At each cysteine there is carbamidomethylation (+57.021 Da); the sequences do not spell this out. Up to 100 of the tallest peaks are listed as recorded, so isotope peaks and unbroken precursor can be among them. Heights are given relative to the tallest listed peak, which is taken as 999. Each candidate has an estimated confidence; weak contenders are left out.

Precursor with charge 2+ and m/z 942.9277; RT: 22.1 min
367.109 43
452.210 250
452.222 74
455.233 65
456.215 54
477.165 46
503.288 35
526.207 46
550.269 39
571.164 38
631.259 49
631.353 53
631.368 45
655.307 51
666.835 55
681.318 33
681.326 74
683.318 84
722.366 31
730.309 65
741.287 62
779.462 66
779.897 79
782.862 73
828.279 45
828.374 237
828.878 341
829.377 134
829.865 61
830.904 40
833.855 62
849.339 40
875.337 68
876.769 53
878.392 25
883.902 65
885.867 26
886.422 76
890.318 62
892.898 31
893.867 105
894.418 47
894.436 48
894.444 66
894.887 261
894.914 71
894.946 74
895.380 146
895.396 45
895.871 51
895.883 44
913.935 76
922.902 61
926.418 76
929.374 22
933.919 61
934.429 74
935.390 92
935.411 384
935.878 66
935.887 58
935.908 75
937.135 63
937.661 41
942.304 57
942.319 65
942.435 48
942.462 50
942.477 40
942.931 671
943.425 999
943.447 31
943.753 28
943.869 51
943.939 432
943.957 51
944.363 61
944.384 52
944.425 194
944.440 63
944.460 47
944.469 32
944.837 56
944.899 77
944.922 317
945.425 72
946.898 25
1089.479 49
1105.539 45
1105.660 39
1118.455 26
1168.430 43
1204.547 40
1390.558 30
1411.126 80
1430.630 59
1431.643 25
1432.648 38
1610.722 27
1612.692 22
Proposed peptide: TQPQPEPPS[+79.9663]PDQQVTR
Assignment confidence: fairly high, 90%
Elemental formula: C76H122N23O31P | Mass error: -0.3 ppm | Share of listed intensity explained: 34% | Bond coverage: 5 of 15 | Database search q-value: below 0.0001 | Protein match: E3 ubiquitin-protein ligase RNF43 (RNF43, Q68DV7)
Interpreted peaks: 455.23: b4 | 503.29: y4 | 631.35: y5 | 666.84: y12-98(2+) | 681.32: b6 | 828.37: y14(2+) | 828.88: y14(2+) M+1 | 829.38: y14(2+) M+2 | 883.90: y15-17(2+) | 933.92: parent-18(2+) | 934.43: parent-18(2+) M+1 | 942.93: parent(2+) | 943.43: parent(2+) M+1 | 1089.48: y9-18 | 1204.55: y10 | 1430.63: y12 | 1431.64: y12 M+1 | 1432.65: y12 M+2

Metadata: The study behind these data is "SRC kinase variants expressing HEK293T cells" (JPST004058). organism=Homo sapiens. Digestion of the proteins employed trypsin.